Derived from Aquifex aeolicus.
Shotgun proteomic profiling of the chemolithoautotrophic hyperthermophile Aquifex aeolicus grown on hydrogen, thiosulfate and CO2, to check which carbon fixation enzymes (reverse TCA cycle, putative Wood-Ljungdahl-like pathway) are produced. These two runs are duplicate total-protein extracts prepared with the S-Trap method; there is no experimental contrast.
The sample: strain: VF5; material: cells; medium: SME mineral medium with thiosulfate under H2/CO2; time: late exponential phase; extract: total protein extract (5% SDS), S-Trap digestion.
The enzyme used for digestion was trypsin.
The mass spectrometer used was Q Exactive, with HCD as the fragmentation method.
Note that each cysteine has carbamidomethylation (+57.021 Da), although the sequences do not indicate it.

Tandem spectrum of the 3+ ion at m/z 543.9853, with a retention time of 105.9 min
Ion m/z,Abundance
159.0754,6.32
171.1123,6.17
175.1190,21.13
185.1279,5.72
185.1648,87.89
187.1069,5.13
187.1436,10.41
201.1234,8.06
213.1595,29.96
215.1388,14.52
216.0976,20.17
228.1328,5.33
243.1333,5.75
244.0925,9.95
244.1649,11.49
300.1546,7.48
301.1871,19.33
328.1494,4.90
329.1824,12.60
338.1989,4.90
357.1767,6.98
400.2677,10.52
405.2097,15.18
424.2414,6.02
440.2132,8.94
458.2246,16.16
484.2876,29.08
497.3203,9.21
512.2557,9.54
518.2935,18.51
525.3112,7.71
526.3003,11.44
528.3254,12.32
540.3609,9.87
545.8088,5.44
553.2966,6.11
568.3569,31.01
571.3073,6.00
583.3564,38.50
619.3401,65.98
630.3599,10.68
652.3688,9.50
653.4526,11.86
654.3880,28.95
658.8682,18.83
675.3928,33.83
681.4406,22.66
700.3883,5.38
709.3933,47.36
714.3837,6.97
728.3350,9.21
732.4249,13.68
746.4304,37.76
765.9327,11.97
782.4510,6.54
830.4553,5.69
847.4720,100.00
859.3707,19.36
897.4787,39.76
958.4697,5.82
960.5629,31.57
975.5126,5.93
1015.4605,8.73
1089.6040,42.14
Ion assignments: {"244.1649": "y(2)", "400.2677": "y(3)", "528.3254": "y(4)", "675.3928": "y(5)", "338.1989": "y(5)++", "746.4304": "y(6)", "847.4720": "y(7)", "424.2414": "y(7)++", "960.5629": "y(8)", "1089.6040": "y(9)", "630.3599": "y(11)++", "658.8682": "y(12)++", "709.3933": "y(13)++", "765.9327": "y(14)++", "213.1595": "b(2)", "830.4553": "y(7)-NH3", "700.3883": "y(13)-H2O++", "652.3688": "b(7)-H2O", "185.1648": "a(2)", "159.0754": "int. TG", "171.1123": "int. GI", "187.1436": "int. LT-CO", "215.1388": "int. LT", "216.0976": "int. TGG", "228.1328": "int. GGI", "243.1333": "int. IE", "300.1546": "int. GIE", "329.1824": "int. LTGG", "357.1767": "int. GGIE"}
Sequences that fit:
1. VLTGGIEITAFQRPK (high)
Modified residues: none; Calculated monoisotopic mass: 1628.9250 Da; Mass error: +5.6 ppm; Explained intensity: 53%; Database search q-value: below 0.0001; Organism: Aquifex aeolicus; Measured neutral mass: 1628.934 Da